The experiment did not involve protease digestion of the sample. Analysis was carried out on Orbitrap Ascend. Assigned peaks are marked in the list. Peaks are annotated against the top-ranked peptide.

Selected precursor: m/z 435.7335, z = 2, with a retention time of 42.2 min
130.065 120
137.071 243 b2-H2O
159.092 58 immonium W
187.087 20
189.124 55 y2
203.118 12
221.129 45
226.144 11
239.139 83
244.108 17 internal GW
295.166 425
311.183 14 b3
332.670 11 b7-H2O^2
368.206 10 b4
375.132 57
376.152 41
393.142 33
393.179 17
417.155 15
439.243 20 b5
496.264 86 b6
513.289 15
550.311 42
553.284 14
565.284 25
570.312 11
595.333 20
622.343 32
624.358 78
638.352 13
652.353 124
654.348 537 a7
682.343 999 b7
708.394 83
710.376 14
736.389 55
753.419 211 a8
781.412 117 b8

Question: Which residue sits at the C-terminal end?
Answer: Alanine [A].

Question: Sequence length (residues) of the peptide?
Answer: Residues: 9.

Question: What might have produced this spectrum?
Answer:
1. GPRGAGWVA (99%)

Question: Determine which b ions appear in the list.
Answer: b3, b4, b5, b6, b7 and b8.

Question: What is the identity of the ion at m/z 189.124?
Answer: That peak, m/z 189.124, is y2: the last 2 residues (VA), charge 1+.

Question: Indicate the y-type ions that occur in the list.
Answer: y2.